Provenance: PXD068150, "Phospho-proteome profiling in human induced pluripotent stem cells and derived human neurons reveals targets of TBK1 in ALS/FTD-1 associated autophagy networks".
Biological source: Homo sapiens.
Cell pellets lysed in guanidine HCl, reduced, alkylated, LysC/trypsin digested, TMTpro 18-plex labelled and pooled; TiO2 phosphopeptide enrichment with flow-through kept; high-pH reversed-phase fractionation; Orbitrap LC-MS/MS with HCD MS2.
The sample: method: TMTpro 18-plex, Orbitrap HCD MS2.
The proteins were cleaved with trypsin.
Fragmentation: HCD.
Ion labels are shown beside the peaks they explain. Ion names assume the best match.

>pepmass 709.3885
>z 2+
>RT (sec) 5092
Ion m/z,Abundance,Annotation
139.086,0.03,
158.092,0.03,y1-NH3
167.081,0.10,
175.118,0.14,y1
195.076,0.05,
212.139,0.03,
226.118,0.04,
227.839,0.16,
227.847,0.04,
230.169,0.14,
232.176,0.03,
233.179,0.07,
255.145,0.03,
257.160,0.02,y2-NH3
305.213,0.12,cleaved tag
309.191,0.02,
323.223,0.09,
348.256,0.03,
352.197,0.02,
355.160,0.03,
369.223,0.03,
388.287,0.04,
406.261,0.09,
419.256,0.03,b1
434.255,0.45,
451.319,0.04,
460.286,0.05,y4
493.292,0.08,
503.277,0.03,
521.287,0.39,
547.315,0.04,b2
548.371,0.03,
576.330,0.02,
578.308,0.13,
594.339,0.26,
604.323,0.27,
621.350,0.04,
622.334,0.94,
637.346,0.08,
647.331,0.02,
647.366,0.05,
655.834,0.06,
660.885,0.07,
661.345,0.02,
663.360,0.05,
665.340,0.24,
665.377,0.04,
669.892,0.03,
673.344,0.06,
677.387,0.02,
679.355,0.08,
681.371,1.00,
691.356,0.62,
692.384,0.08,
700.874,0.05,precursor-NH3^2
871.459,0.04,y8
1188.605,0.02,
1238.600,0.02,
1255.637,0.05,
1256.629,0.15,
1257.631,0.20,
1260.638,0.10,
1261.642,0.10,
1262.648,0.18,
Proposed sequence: (+304.21)-NQGPQESVVR
Conf.: 0.90
Mods: a TMTpro tag on the N-terminus
Formula: C53[13C]7H101N17[15N]2O20
Calculated monoisotopic mass: 1416.7646 Da
Precursor mass error: -1.5 ppm
Intensity explained: 7%
Bond coverage: 4 of 9
Protein match: Periplakin (PPL, O60437)
Protein positions: 925-934